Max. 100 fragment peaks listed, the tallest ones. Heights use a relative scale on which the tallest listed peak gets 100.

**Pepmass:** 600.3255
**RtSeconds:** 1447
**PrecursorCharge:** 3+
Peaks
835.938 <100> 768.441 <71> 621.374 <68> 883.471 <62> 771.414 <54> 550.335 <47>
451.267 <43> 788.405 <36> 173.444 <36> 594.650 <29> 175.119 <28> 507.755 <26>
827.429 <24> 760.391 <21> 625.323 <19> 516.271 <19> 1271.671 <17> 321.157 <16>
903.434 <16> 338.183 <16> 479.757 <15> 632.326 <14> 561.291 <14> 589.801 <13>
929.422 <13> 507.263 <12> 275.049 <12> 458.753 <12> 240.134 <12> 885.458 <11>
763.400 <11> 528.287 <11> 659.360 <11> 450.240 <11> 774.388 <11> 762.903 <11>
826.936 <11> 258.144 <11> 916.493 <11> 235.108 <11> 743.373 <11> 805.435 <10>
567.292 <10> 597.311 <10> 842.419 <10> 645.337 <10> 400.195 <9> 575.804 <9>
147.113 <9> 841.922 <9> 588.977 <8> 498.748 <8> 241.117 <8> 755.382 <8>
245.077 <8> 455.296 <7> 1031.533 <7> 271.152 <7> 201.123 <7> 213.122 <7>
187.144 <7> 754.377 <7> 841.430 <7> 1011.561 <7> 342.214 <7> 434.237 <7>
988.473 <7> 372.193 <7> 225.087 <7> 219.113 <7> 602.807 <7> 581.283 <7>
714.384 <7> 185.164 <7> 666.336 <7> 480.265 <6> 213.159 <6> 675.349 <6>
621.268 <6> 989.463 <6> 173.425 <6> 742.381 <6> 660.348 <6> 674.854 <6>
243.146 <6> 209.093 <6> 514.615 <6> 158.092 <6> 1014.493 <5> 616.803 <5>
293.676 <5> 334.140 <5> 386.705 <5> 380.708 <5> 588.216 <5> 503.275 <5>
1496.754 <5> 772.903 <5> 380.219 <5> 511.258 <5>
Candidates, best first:
1) KENRPYKDFAVLYR	0.99
PTMs: none
Formula: C83H127N23O22
Monoisotopic mass: 1797.9526 Da
Error: +1.1 ppm
Share of listed intensity explained: 67%
Bonds covered: 12 of 13
From protein: ATP-dependent DNA helicase PcrA (pcrA, Q18D66)
Neutral mass: 1797.955 Da
Order not fixed by the main ion series: P5-Y6
Peaks accounted for:
835.938 → y13^2
768.441 → y6
621.374 → y5
883.471 → y7
771.414 → y12^2
550.335 → y4
451.267 → y3
788.405 → b6
594.650 → prec-NH3^3
175.119 → y1
507.755 → b8-NH3^2
827.429 → y13-NH3^2
625.323 → b10^2
516.271 → b8^2
1271.671 → y10
321.157 → y2-NH3
338.183 → y2
589.801 → b9^2
507.263 → b8-H2O^2
458.753 → b7^2
240.134 → b2-H2O
763.400 → y12-NH3^2 isotope
528.287 → b4
450.240 → b7-NH3^2
762.903 → y12-NH3^2
826.936 → y13-H2O^2
258.144 → b2
916.493 → b7
400.195 → int. ENR
241.117 → b2-NH3
1031.533 → b8
271.152 → int. NR
1011.561 → y8
434.237 → y3-NH3
372.193 → b3
219.113 → int. FA
581.283 → b9-NH3^2
714.384 → y11^2
185.164 → int. VL-CO
666.336 → b11-NH3^2
213.159 → int. VL
674.854 → b11^2
514.615 → y12^3
158.092 → y1-NH3
1014.493 → b8-NH3
616.803 → b10-NH3^2
334.140 → int. DFA
511.258 → b4-NH3

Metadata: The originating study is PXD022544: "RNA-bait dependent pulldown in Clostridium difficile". The analysed material came from Clostridioides difficile 630. Digestion enzyme: trypsin. Precursors were fragmented using HCD; instrument: Orbitrap Fusion.